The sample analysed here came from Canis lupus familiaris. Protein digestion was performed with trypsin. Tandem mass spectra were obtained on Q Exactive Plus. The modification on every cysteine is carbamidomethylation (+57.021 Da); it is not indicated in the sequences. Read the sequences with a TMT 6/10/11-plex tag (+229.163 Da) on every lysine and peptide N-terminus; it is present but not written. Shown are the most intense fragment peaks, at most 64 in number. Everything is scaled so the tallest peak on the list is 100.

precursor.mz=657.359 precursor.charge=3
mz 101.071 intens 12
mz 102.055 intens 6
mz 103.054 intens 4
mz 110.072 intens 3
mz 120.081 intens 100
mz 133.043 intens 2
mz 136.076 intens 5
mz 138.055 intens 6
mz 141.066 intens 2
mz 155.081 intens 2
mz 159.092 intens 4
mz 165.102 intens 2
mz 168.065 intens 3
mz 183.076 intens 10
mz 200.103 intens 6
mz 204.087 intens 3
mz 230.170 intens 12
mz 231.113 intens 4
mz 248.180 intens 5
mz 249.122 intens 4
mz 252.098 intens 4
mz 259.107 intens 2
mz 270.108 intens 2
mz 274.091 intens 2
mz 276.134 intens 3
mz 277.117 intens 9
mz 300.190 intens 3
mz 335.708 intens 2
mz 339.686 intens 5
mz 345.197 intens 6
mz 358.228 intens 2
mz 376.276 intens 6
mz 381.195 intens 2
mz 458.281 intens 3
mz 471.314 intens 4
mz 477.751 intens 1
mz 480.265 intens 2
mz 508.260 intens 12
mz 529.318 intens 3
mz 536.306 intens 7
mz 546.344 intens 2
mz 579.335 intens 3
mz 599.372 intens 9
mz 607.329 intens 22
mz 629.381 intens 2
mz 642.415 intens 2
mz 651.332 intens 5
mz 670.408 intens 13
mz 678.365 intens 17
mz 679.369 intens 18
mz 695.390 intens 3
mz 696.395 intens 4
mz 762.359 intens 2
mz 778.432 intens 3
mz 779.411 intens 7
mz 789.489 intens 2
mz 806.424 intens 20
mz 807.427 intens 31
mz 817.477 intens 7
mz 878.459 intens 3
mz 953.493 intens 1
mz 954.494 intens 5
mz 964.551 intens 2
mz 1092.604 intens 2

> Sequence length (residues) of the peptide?
It contains 13 residues.

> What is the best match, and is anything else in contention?
AGLQAFFQVQDCK - 0.99

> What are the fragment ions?
376.276 y1; 536.306 y2; 651.332 y3; 878.459 y5; 358.228 b2; 471.314 b3; 599.372 b4; 670.408 b5; 817.477 b6; 964.551 b7; 1092.604 b8; 762.359 y4-NH3; 381.195 y4-H2O++; 642.415 a5; 101.071 imm Q; 120.081 imm F; 133.043 imm C(cam); 230.170 whole tag

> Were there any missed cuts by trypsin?
Zero.

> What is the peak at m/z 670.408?
Assignment for m/z 670.408: b5, i.e. the first 5 residues (AGLQA), charge 1+.